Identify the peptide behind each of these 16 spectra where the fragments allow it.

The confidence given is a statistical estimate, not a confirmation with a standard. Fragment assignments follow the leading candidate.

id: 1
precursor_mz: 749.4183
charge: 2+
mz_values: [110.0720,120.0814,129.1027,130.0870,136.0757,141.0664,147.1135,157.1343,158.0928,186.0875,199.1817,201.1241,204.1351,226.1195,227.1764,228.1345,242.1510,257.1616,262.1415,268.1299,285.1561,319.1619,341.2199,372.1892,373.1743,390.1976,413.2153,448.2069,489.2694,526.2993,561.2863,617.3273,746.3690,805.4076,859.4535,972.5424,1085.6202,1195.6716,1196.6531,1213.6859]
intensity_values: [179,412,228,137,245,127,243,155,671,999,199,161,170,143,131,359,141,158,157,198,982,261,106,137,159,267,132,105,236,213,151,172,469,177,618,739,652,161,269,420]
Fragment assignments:
m/z 147.1135: y1+
m/z 262.1415: y2+
m/z 390.1976: y3+
m/z 489.2694: y4+
m/z 617.3273: y5+
m/z 746.3690: y6+
m/z 859.4535: y7+
m/z 972.5424: y8+
m/z 1085.6202: y9+
m/z 1213.6859: y10+
m/z 186.0875: b2+
m/z 285.1561: b3+
m/z 413.2153: b4+
m/z 526.2993: b5+
m/z 129.1027: y1-H2O+
m/z 130.0870: y1-NH3+
m/z 372.1892: y3-H2O+
m/z 373.1743: y3-NH3+
m/z 1195.6716: y10-H2O+
m/z 1196.6531: y10-NH3+
m/z 268.1299: b3-NH3+
m/z 158.0928: a2+
m/z 257.1616: a3+
m/z 199.1817: int(LL-CO)
m/z 227.1764: int(LL)
m/z 228.1345: int(VQ)
m/z 242.1510: int(QL)
m/z 341.2199: int(VQL)
Top candidate: NAVQLLLEQVQDK
Probability correct: 99%
Elemental formula: C65H112N18O22
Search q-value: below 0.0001

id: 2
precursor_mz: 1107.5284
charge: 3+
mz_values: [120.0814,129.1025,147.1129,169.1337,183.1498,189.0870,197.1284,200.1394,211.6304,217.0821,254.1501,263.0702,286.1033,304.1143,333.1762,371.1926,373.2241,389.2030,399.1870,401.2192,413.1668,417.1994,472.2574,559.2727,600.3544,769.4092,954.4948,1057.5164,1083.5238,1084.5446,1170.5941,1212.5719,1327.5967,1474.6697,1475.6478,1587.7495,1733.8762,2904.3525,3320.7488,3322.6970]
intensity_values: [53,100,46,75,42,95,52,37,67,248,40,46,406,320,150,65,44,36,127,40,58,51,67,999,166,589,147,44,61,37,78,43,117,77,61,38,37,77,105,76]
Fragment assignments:
m/z 147.1129: y1+
m/z 333.1762: y3+
m/z 559.2727: y5+
m/z 769.4092: y7+
m/z 954.4948: y9+
m/z 1083.5238: y10+
m/z 1212.5719: y11+
m/z 1327.5967: y12+
m/z 2904.3525: y26+
m/z 217.0821: b2+
m/z 304.1143: b3+
m/z 417.1994: b4+
m/z 1733.8762: b16+
m/z 129.1025: y1-H2O+
m/z 286.1033: b3-H2O+
m/z 399.1870: b4-H2O+
m/z 189.0870: a2+
m/z 389.2030: a4+
m/z 169.1337: int(PV-CO)
m/z 197.1284: int(PV)
m/z 200.1394: int(AK)
m/z 254.1501: int(PVG)
m/z 263.0702: int(M(ox)D)
m/z 401.2192: int(PVGF)
m/z 413.1668: int(PEGE)
m/z 472.2574: int(PVGFA)
m/z 600.3544: int(PVGFAK)
m/z 120.0814: imm F
Top candidate: SESLPVGFAKPDMNIFIM(ox)DEEGQPLPEGEK
Probability correct: 80%
Could also be: SESLPVGFAKPDM(ox)NIFIMDEEGQPLPEGEK (10%)

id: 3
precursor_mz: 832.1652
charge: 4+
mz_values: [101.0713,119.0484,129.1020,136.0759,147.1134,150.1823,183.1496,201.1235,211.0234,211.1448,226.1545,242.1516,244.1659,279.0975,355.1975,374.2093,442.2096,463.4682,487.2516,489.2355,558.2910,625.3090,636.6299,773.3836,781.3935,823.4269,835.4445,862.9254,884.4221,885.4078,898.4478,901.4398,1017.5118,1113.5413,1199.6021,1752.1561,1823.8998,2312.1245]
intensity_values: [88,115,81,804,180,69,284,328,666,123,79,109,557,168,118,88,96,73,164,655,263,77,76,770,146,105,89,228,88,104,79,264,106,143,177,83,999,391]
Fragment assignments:
m/z 147.1134: y1+
m/z 244.1659: y2+
m/z 487.2516: y4+
m/z 558.2910: y5+
m/z 773.3836: y7+
m/z 901.4398: y8+
m/z 1199.6021: b10+
m/z 781.3935: b13++
m/z 862.9254: b14++
m/z 1823.8998: b15+
m/z 1017.5118: b17++
m/z 2312.1245: b19+
m/z 129.1020: y1-H2O+
m/z 226.1545: y2-H2O+
m/z 355.1975: y3-NH3+
m/z 884.4221: y8-NH3+
m/z 442.2096: y8-H2O++
m/z 183.1496: int(PL-CO)
m/z 201.1235: int(SL)
m/z 211.1448: int(PL)
m/z 242.1516: int(LQ)
m/z 279.0975: int(YD)
m/z 374.2093: int(PLY)
m/z 489.2355: int(PLYD)
m/z 625.3090: int(PHQYV)
m/z 101.0713: imm Q
m/z 136.0759: imm Y
Top candidate: RLQEQSLQSEPHQYVPLYDIQSQADQPK
Probability correct: 90%
Elemental formula: C145H225N41O49
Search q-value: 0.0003

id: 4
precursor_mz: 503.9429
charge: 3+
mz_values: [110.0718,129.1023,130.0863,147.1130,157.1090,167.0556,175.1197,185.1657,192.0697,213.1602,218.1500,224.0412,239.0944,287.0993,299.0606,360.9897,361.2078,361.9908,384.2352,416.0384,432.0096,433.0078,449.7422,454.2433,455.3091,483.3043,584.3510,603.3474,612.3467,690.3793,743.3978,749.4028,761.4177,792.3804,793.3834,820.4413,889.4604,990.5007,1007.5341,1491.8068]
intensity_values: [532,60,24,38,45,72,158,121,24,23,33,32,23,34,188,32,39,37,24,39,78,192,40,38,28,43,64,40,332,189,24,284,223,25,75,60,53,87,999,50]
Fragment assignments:
m/z 175.1197: y1+
m/z 603.3474: y5+
m/z 690.3793: y6+
m/z 761.4177: y7+
m/z 449.7422: y8++
m/z 384.2352: b4+
m/z 483.3043: b5+
m/z 612.3467: b6+
m/z 749.4028: b7+
m/z 820.4413: b8+
m/z 454.2433: b9++
m/z 157.1090: y1-H2O+
m/z 743.3978: y7-H2O+
m/z 889.4604: b9-H2O+
m/z 455.3091: a5+
m/z 584.3510: a6+
m/z 110.0718: imm H
Top candidate: RGIGVEHASVESIR
Probability correct: 99%
Elemental formula: C63H108N22O21
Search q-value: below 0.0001

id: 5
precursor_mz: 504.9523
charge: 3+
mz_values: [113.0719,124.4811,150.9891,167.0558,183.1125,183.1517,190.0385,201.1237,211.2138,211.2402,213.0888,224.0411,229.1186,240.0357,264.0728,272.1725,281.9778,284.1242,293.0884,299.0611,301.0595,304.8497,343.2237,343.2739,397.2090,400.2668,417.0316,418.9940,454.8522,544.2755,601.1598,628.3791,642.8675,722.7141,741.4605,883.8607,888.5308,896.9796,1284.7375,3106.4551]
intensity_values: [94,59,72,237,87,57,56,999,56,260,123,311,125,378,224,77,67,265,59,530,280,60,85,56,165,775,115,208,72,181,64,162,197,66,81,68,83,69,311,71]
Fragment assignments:
m/z 400.2668: y3+
m/z 628.3791: y5+
m/z 741.4605: y6+
m/z 888.5308: y7+
m/z 1284.7375: y11+
m/z 642.8675: y11++
m/z 229.1186: b2+
m/z 201.1237: a2+
m/z 284.1242: int(PDA)
m/z 397.2090: int(LPDA)
m/z 544.2755: int(PDALF)
Top candidate: DLPDALFIIDPRK
Probability correct: 90%
Elemental formula: C70H113N17O20
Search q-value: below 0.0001

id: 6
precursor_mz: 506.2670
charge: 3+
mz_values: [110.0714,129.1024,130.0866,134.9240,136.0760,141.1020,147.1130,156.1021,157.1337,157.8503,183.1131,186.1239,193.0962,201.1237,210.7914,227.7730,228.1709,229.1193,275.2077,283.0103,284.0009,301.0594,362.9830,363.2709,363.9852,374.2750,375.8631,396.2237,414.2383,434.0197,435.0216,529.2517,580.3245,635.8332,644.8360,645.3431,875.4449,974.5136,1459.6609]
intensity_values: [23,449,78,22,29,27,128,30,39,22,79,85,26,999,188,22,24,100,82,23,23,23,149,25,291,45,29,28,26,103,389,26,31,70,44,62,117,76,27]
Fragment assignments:
m/z 147.1130: y1+
m/z 275.2077: y2+
m/z 374.2750: y3+
m/z 875.4449: y7+
m/z 974.5136: y8+
m/z 580.3245: y10++
m/z 644.8360: y11++
m/z 229.1193: b2+
m/z 129.1024: y1-H2O+
m/z 130.0866: y1-NH3+
m/z 635.8332: y11-H2O++
m/z 201.1237: a2+
m/z 186.1239: int(GK)
m/z 228.1709: int(KV)
m/z 645.3431: y11++ isotope
Top candidate: DLEGKVDEEQVKK
Probability correct: 99%
Elemental formula: C64H109N17O25
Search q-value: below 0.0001

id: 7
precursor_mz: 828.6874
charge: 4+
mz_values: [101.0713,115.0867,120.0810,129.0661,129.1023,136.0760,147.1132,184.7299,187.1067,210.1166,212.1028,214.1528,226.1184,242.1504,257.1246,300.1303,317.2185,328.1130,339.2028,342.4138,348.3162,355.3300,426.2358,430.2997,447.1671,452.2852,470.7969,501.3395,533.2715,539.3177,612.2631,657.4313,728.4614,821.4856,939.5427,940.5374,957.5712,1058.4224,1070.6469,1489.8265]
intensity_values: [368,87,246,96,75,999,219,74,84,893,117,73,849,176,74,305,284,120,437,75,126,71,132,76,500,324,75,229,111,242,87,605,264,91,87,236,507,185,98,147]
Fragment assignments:
m/z 147.1132: y1+
m/z 317.2185: y3+
m/z 430.2997: y4+
m/z 501.3395: y5+
m/z 657.4313: y7+
m/z 728.4614: y8+
m/z 957.5712: y10+
m/z 1070.6469: y11+
m/z 1489.8265: y15+
m/z 300.1303: b3+
m/z 447.1671: b4+
m/z 1058.4224: b10+
m/z 129.1023: y1-H2O+
m/z 940.5374: y10-NH3+
m/z 129.0661: int(GA)
m/z 214.1528: int(QI-CO)
m/z 226.1184: int(PQ)
m/z 242.1504: int(QI)
m/z 257.1246: int(GAQ)
m/z 328.1130: int(PDD)
m/z 339.2028: int(PQI)
m/z 426.2358: int(LSPQ)
m/z 452.2852: int(PQII)
m/z 533.2715: int(QYIQ)
m/z 612.2631: int(PDDVNA)
m/z 101.0713: imm Q
m/z 136.0760: imm Y
Top candidate: GNQM(ox)PDDVNALSPQIIIGAQYIQTAGVALGLK
Probability correct: 45%
Could also be: GNQM(ox)PDDVNALSPQIIIGAQYIQTAGVALGIK (45%)

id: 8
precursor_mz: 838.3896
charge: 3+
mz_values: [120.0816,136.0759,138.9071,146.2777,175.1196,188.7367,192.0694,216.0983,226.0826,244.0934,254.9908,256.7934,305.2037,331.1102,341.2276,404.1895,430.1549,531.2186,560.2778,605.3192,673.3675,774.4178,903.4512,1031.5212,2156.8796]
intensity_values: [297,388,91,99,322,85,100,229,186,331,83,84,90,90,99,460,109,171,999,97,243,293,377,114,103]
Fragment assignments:
m/z 175.1196: y1+
m/z 404.1895: y3+
m/z 560.2778: y5+
m/z 673.3675: y6+
m/z 774.4178: y7+
m/z 903.4512: y8+
m/z 1031.5212: y9+
m/z 244.0934: b2+
m/z 430.1549: b4+
m/z 226.0826: b2-H2O+
m/z 216.0983: a2+
m/z 120.0816: imm F
m/z 136.0759: imm Y
Top candidate: NEGETVAAYQTGNFQETLGVNDR
Probability correct: 90%
Elemental formula: C105H161N31O41
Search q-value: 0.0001

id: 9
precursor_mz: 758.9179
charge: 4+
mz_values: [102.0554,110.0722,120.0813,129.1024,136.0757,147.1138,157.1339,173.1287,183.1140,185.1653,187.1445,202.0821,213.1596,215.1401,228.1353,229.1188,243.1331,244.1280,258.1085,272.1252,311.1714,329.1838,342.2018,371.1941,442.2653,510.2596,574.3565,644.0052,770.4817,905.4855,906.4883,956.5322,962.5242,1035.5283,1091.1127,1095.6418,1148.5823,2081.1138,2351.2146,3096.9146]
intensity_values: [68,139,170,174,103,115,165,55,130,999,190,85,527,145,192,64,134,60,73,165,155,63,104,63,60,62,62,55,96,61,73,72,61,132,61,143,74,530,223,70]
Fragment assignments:
m/z 147.1138: y1+
m/z 574.3565: y6+
m/z 770.4817: y8+
m/z 1095.6418: y11+
m/z 2081.1138: y20+
m/z 2351.2146: y23+
m/z 213.1596: b2+
m/z 342.2018: b3+
m/z 905.4855: b18++
m/z 129.1024: y1-H2O+
m/z 185.1653: a2+
m/z 187.1445: int(TI-CO)
m/z 215.1401: int(TI)
m/z 228.1353: int(LN)
m/z 229.1188: int(DL)
m/z 243.1331: int(LE)
m/z 244.1280: int(GVS)
m/z 258.1085: int(EAG)
m/z 329.1838: int(GTIG)
m/z 371.1941: int(LEAG)
m/z 102.0554: imm E
m/z 110.0722: imm H
m/z 120.0813: imm F
Top candidate: VLEAGVLNGVSAIFGMHNKPDLPVGTIGVK
Probability correct: 90%
Elemental formula: C137H226N36O39S
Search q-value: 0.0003

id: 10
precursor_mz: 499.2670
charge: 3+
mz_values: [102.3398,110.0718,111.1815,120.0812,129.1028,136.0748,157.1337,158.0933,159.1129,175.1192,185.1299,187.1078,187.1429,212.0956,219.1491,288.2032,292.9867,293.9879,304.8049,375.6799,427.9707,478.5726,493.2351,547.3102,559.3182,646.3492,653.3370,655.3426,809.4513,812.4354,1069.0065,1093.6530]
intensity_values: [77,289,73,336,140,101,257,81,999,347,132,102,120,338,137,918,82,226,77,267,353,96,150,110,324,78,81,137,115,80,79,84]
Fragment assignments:
m/z 175.1192: y1+
m/z 559.3182: y5+
m/z 809.4513: y7+
m/z 547.3102: y10++
m/z 655.3426: y12++
m/z 187.1078: b2+
m/z 158.0933: y1-NH3+
m/z 646.3492: y12-H2O++
m/z 159.1129: a2+
m/z 110.0718: imm H
Top candidate: SVSEGLNHIGVVER
Probability correct: 90%
Elemental formula: C63H106N20O22
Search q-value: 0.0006

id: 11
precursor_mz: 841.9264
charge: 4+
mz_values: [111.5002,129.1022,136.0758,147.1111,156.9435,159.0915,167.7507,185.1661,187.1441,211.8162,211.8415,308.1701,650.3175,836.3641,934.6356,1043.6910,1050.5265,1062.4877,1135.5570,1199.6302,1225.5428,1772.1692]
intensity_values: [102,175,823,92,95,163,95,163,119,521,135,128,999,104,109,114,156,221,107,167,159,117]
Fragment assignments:
m/z 147.1111: y1+
m/z 650.3175: y6+
m/z 836.3641: y8+
m/z 1050.5265: y10+
m/z 1062.4877: b10+
m/z 1225.5428: b11+
m/z 129.1022: y1-H2O+
m/z 308.1701: b6-H2O++
m/z 1199.6302: b22-H2O++
m/z 136.0758: imm Y
m/z 159.0915: imm W
Top candidate: KGNGYLEGDQYIVTWALGHLVTLADPEGYGK
Probability correct: 60%
Could also be: something unlisted (40%)

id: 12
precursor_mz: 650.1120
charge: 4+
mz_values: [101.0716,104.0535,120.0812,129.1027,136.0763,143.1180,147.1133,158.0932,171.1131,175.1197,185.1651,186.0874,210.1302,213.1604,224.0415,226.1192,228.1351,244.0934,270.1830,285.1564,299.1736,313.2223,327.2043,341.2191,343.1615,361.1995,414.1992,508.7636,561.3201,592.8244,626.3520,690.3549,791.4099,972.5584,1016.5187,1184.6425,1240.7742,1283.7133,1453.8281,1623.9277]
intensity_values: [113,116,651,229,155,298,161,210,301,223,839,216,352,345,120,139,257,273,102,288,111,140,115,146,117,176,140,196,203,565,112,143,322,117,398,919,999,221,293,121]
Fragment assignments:
m/z 147.1133: y1+
m/z 972.5584: y9+
m/z 1184.6425: y11+
m/z 592.8244: y11++
m/z 1283.7133: y12+
m/z 1453.8281: y14+
m/z 1623.9277: y16+
m/z 186.0874: b2+
m/z 285.1564: b3+
m/z 129.1027: y1-H2O+
m/z 158.0932: a2+
m/z 228.1351: int(GIG)
m/z 270.1830: int(GLV)
m/z 341.2191: int(IGIG)
m/z 104.0535: imm M
m/z 120.0812: imm F
m/z 136.0763: imm Y
Top candidate: NAVLAMNFIGIGLVPDGGGHYLLKK
Probability correct: 90%
Elemental formula: C120H193N31O31S
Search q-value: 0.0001

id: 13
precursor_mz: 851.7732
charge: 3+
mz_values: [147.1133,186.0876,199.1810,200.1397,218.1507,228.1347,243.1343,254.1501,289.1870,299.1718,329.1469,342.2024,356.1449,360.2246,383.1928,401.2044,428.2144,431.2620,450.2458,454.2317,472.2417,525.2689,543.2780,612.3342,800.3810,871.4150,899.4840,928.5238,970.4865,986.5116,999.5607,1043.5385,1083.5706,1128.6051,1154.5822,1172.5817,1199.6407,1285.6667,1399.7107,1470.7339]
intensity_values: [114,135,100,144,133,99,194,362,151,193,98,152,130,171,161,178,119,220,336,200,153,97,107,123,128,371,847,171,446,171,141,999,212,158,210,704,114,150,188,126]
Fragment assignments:
m/z 147.1133: y1+
m/z 218.1507: y2+
m/z 289.1870: y3+
m/z 360.2246: y4+
m/z 431.2620: y5+
m/z 899.4840: y9+
m/z 450.2458: y9++
m/z 986.5116: y10+
m/z 1043.5385: y11+
m/z 1172.5817: y12+
m/z 1285.6667: y13+
m/z 1399.7107: y14+
m/z 1470.7339: y15+
m/z 401.2044: b4+
m/z 472.2417: b5+
m/z 543.2780: b6+
m/z 800.3810: b9+
m/z 871.4150: b10+
m/z 970.4865: b11+
m/z 1083.5706: b12+
m/z 200.1397: y2-H2O+
m/z 254.1501: b3-H2O+
m/z 383.1928: b4-H2O+
m/z 454.2317: b5-H2O+
m/z 525.2689: b6-H2O+
m/z 186.0876: int(AN)
m/z 228.1347: int(NL)
m/z 243.1343: int(LE)
m/z 299.1718: int(LAN)
m/z 329.1469: int(EAAG)
m/z 356.1449: int(PEE)
m/z 428.2144: int(ANLE)
Top candidate: ASLEAAGAEAVLANLEGSPEEIAAAAK
Probability correct: 99%
Elemental formula: C109H181N29O41
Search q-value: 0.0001

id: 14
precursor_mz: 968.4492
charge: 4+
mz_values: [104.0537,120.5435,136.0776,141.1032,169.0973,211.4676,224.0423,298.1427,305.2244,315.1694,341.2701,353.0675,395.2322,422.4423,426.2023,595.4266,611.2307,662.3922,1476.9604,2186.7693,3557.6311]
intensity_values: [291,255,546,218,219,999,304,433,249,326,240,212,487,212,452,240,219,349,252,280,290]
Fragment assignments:
m/z 395.2322: y3+
m/z 662.3922: y6+
m/z 104.0537: imm M
m/z 136.0776: imm Y
Top candidate: M(ox)QGYDVLHPMGWDAFGLPAEQYALDTGNDPAVFTK
Probability correct: 30%
Could also be: MQGYDVLHPM(ox)GWDAFGLPAEQYALDTGNDPAVFTK (30%); something unlisted (40%)

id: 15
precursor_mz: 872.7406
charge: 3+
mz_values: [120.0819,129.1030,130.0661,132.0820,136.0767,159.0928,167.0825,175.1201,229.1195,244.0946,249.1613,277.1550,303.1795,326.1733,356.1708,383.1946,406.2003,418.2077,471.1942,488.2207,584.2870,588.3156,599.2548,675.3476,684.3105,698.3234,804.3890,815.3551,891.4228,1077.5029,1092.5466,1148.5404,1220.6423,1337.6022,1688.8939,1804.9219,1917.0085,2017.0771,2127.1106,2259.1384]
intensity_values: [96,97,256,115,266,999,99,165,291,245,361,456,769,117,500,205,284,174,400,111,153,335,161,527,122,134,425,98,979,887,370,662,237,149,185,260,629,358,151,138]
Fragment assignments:
m/z 175.1201: y1+
m/z 303.1795: y3+
m/z 418.2077: y4+
m/z 588.3156: y6+
m/z 675.3476: y7+
m/z 804.3890: y8+
m/z 891.4228: y9+
m/z 1077.5029: y10+
m/z 1148.5404: y11+
m/z 277.1550: b2+
m/z 406.2003: b3+
m/z 684.3105: b5+
m/z 815.3551: b6+
m/z 1337.6022: b12-H2O+
m/z 249.1613: a2+
m/z 229.1195: int(LD)
m/z 244.0946: int(DGA)
m/z 326.1733: int(PLD)
m/z 383.1946: int(GPLD)
m/z 120.0819: imm F
m/z 136.0767: imm Y
m/z 159.0928: imm W
Top candidate: LYEMFMGPLDASIAWSESGLDGAR
Probability correct: 99%
Elemental formula: C116H174N28O37S2
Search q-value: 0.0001

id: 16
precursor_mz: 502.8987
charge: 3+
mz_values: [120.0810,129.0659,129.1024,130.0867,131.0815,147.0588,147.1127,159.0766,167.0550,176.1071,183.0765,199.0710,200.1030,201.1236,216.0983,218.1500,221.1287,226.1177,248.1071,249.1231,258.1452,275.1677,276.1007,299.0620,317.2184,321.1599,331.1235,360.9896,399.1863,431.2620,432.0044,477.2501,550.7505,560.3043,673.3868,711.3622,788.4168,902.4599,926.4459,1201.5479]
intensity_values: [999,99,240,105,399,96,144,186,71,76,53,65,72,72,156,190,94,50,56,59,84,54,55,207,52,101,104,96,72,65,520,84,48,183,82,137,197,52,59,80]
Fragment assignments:
m/z 147.1127: y1+
m/z 321.1599: y2+
m/z 477.2501: y4+
m/z 711.3622: y6+
m/z 926.4459: y8+
m/z 550.7505: y9++
m/z 1201.5479: y10+
m/z 159.0766: b2+
m/z 129.1024: y1-H2O+
m/z 130.0867: y1-NH3+
m/z 131.0815: a2+
m/z 216.0983: int(NT)
m/z 221.1287: int(FT-CO)
m/z 248.1071: int(TC[+71.0371]-CO)
m/z 249.1231: int(FT)
m/z 276.1007: int(TC[+71.0371])
m/z 120.0810: imm F
Top candidate: SAFTC[+71.0371]NTPHGVC[+71.0371]K
Probability correct: 90%

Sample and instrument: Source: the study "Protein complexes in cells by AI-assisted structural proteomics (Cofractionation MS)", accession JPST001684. The material is from Bacillus subtilis subsp. subtilis str. 168. Protease: trypsin. The instrument in this experiment was Q Exactive.